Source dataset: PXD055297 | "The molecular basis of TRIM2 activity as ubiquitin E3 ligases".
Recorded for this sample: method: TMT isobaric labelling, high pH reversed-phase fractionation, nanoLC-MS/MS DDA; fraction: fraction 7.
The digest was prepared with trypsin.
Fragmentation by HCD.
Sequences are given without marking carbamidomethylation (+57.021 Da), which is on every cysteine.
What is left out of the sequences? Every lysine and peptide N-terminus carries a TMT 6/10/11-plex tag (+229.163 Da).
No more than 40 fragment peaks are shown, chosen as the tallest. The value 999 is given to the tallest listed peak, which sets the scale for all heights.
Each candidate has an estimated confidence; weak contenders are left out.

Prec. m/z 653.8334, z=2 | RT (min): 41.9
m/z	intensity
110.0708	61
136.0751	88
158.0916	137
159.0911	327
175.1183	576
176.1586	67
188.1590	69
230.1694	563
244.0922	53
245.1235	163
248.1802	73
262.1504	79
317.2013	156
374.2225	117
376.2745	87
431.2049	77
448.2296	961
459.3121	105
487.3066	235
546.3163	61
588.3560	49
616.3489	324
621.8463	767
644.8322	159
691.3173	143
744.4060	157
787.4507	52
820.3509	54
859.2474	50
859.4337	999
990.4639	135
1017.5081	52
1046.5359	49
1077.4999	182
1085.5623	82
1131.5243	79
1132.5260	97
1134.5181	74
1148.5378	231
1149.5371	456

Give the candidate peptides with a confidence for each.
#1 SGLEQDWSR (prob. 99%)

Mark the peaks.
175.12 y1
262.15 y2
448.23 y3
691.32 y5
820.35 y6
990.46 y8
317.20 b1
374.22 b2
487.31 b3
616.35 b4
744.41 b5
859.43 b6
158.09 y1-NH3
245.12 y2-NH3
431.20 y3-NH3
459.31 a3
588.36 a4
644.83 precursor-H2O++
244.09 int. QD
159.09 imm. W
230.17 intact tag

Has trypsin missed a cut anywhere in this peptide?
Zero.